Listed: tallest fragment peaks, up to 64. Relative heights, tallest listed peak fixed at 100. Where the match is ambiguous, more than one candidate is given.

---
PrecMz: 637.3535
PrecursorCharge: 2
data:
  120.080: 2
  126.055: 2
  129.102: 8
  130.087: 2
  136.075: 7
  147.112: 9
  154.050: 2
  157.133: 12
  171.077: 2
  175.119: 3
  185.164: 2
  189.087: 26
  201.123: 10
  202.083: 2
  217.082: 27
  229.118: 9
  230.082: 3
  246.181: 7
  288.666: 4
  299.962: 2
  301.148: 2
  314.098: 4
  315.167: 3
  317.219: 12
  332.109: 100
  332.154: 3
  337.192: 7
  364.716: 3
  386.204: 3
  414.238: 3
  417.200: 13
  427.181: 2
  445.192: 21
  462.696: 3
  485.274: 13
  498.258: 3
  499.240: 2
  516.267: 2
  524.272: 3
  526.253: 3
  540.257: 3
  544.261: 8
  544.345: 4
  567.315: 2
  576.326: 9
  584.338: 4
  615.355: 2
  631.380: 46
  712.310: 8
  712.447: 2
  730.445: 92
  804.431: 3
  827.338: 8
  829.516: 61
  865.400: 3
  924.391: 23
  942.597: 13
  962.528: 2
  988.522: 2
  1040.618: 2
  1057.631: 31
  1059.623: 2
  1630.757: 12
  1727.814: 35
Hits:
1) SEDLVVSNIAVK, probability 99%
PTMs: none
Calculated monoisotopic mass: 1272.6925 Da
Precursor error: -0.1 ppm
Intensity explained: 72%
Backbone bonds with an ion: 9 of 11
Order taken from the database: S1-E2, N8-I9
Marked peaks:
129.102  y1-H2O
130.087  y1-NH3
147.112  y1
189.087  a2
201.123  internal DL-CO
202.083  internal SN
217.082  b2
229.118  internal DL
246.181  y2
301.148  internal VSN
314.098  b3-H2O
315.167  internal SNI
317.219  y3
332.109  b3
386.204  internal SNIA
414.238  internal VSNI
417.200  a4
427.181  b4-H2O
445.192  b4
516.267  a5
526.253  b5-H2O
544.261  b5
544.345  y5
631.380  y6
730.445  y7
829.516  y8
942.597  y9
1057.631  y10

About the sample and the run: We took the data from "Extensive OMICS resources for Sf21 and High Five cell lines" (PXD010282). Species in the dataset: Spodoptera frugiperda and Trichoplusia ni. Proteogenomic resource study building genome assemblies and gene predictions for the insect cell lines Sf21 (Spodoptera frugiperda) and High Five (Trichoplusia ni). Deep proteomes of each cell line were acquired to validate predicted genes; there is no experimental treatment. Sample details: strain: High Five; material: cells; extract: tryptic peptides, high pH reversed-phase prefractionated; method: MaxQuant Andromeda peak list, HCD FTMS. The protease here was trypsin. Peaks come from MaxQuant's processed lists, in which most multiply charged fragments are given as 1+.